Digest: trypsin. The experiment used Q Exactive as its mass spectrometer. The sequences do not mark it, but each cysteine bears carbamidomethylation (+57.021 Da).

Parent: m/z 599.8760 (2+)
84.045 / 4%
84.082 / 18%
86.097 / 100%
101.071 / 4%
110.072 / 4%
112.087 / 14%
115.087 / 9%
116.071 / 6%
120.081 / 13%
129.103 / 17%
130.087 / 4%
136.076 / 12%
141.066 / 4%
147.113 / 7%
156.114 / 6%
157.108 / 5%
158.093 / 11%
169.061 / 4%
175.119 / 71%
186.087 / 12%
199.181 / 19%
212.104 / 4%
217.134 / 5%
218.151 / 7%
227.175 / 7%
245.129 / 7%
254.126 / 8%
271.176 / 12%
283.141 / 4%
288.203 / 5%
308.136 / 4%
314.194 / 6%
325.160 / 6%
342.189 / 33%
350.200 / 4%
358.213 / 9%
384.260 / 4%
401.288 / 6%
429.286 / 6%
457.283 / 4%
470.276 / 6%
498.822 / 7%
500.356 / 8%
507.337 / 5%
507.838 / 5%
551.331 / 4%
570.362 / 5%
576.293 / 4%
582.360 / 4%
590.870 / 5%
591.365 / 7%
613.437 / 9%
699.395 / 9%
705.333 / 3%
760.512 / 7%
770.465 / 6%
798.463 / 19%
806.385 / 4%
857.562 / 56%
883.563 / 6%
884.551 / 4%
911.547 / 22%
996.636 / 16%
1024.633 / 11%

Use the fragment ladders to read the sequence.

Precursor at m/z 599.8760 and 2+, hence neutral mass 1197.737 Da.

y series, C-terminal end first, starting from the mass of water plus a proton (19.018):
y1 175.119: +156.101 = R
y2 288.203: +113.084 = L/I
y3 401.288: +113.085 = L/I
y4 500.356: +99.068 = V
y5 613.437: +113.081 = L/I
y6 760.512: +147.075 = F
y7 857.562: +97.050 = P
Beyond the last y ion, up to the whole peptide (MH+): 341.18 = residues left unassigned

Here is the b series, read from the N-terminus and starting from a proton (1.007):
b2 186.087: +185.080 = maybe A + N, or G + Q; order not shown
b3 342.189: +156.102 = R
b? 699.395: +357.206 = residues left unassigned
b? 798.463: +99.068 = V
b? 911.547: +113.084 = L/I
b? 1024.633: +113.086 = L/I
Last b ion to whole peptide (MH+, less water): 156.10 = R

So far the sequence reads [gap 185.080]RPFLVLLR, with masses in place of the unread parts. Leu and Ile weigh the same, so both are written L.

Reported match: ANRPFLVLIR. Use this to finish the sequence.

AN weighs 185.080, for the gap of 185.080.
Total: 1197.735 Da calculated, 1197.737 Da from the precursor.

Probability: 99%
Peaks accounted for: 86.097 = imm(L/I); 112.087 = imm(R-NH3); 120.081 = imm(F); 157.108 = y1-H2O; 158.093 = a2; 169.061 = b2-NH3; 175.119 = y1; 186.087 = b2; 199.181 = int. LI-CO; 217.134 = int. PF-CO; 227.175 = int. LI; 245.129 = int. PF; 271.176 = y2-NH3; 288.203 = y2; 314.194 = a3; 325.160 = b3-NH3; 342.189 = b3; 350.200 = b6²⁺; 358.213 = int. PFL; 384.260 = y3-NH3; 401.288 = y3; 429.286 = y7²⁺; 457.283 = int. PFLV; 498.822 = y8-NH3²⁺; 500.356 = y4; 507.337 = y8²⁺; 507.838 = y8²⁺ 13C; 570.362 = int. PFLVL; 590.870 = parent-H2O²⁺; 591.365 = parent-NH3²⁺; 613.437 = y5; 699.395 = b6; 760.512 = y6; 770.465 = a7; 798.463 = b7; 857.562 = y7; 911.547 = b8; 996.636 = y8-NH3; 1024.633 = b9